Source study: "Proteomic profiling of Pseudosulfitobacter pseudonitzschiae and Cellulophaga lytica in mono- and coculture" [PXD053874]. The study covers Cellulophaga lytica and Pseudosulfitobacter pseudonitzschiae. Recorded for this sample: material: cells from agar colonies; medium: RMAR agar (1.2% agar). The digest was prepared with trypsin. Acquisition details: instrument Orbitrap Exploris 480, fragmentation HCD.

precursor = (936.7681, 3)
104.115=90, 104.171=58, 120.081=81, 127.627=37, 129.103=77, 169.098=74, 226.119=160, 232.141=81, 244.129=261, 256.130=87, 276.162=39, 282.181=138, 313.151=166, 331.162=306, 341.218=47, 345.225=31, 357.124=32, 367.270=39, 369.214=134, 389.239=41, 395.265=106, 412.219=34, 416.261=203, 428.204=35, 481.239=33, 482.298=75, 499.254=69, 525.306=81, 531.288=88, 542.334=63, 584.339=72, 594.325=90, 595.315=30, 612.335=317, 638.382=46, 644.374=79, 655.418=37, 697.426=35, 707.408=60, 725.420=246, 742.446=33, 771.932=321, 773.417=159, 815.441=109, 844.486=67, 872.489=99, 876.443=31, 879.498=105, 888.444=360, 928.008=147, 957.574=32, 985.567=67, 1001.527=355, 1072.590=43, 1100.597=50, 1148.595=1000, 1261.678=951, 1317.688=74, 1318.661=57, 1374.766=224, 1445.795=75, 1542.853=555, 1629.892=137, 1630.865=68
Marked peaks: y2 +EK (276.162); y3 +I (389.239); y7 (844.486); y8 +I (957.574); y9 +D (1072.590); y12 +GGM (1317.688); y1-H2O (129.103); b3-H2O (357.124); imm. F (120.081)
Peptide call: EMNVLDNEGDNFLGGMDIDNLIIEK (60%)
Observed mass: 2807.282 Da